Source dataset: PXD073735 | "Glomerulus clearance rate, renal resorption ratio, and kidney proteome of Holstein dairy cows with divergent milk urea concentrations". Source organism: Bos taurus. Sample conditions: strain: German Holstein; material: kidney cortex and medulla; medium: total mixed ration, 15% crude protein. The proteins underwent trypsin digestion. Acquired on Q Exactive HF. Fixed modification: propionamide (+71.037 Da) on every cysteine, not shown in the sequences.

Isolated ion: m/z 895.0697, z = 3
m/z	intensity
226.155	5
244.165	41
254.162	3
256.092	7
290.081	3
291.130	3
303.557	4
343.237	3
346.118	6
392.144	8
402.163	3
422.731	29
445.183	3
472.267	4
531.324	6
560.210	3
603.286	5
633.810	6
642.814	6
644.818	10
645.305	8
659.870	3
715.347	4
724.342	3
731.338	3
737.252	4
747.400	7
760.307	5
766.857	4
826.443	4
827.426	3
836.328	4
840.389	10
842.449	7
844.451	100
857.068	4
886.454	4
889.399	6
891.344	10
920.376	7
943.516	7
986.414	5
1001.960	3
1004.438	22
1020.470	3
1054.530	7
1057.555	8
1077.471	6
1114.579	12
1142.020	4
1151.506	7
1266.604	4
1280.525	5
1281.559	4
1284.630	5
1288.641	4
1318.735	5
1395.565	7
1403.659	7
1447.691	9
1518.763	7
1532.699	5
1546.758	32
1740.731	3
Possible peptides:
1. DSAQKDDMIFEDCGNVPSELKDR, 99%
Formula: C110H175N31O43S2
Monoisotopic mass: 2682.1901 Da
Intensity explained: 61%
Backbone bonds with an ion: 14 of 22
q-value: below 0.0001
Protein match: Sodium/potassium-transporting ATPase subunit beta (ATP1B1, G3MWR4)
Residues: 114-136
Species: Bos taurus
Order not shown by the fragments: D1-Q4, S18-E19, L20-R23
Assigned peaks: 256.092 (b3-H2O), 290.081 (DC internal), 346.118 (CGN internal), 392.144 (FED internal), 402.163 (b4), 422.731 (y7 2+), 445.183 (CGNV internal), 472.267 (y8 2+), 531.324 (y4), 644.818 (y11 2+), 747.400 (y6), 760.307 (b7), 766.857 (y13 2+), 826.443 (y7-H2O), 827.426 (y7-NH3), 840.389 (y14 2+), 844.451 (y7), 889.399 (parent-NH3 3+), 891.344 (b8), 920.376 (b16 2+), 943.516 (y8), 986.414 (b9-H2O), 1004.438 (b9), 1057.555 (y9), 1077.471 (y18 2+), 1114.579 (y10), 1151.506 (b10), 1280.525 (b11), 1288.641 (y11), 1395.565 (b12), 1403.659 (y12), 1532.699 (y13)